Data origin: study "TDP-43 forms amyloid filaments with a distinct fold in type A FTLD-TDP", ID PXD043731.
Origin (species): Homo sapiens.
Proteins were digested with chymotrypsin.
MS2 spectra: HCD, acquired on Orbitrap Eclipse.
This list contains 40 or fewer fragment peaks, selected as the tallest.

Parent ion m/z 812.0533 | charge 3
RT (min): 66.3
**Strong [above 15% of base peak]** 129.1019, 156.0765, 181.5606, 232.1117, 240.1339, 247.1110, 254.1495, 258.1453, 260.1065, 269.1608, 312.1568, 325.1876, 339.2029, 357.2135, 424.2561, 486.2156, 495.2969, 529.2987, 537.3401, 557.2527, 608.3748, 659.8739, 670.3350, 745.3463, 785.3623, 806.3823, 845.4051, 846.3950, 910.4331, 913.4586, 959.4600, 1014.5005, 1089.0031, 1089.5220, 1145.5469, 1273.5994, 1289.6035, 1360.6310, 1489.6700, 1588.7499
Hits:
- EKVC(cam)VETVESGAMTKDLAGC(cam)IH (confidence 0.99)
PTMs: carbamidomethylation on C4 and carbamidomethylation on C20
Mass error: +1.7 ppm
Explained intensity: 64%
Bonds covered: 17 of 21
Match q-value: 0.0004
Species: Homo sapiens
Specificity: one end was not made by the enzyme
Residues the ladder does not order: E1-K2, V5-E6, G11-A12, G19-C20
Fragment matches:
156.0765,y1
240.1339,b2-H2O
357.2135,b3
260.1065,int. VC(cam)
785.3623,y7
1360.6310,y13
486.2156,y4
258.1453,b2
1014.5005,y9
1273.5994,y12
339.2029,b3-H2O
670.3350,y6
913.4586,y8
232.1117,int. VC(cam)-CO
745.3463,b6
1489.6700,y14
845.4051,y16(2+)
1145.5469,y10
1089.0031,y20(2+)
1289.6035,b12
557.2527,y5
959.4600,y18(2+)
269.1608,y2
806.3823,precursor-NH3(3+)
846.3950,b7
1588.7499,y15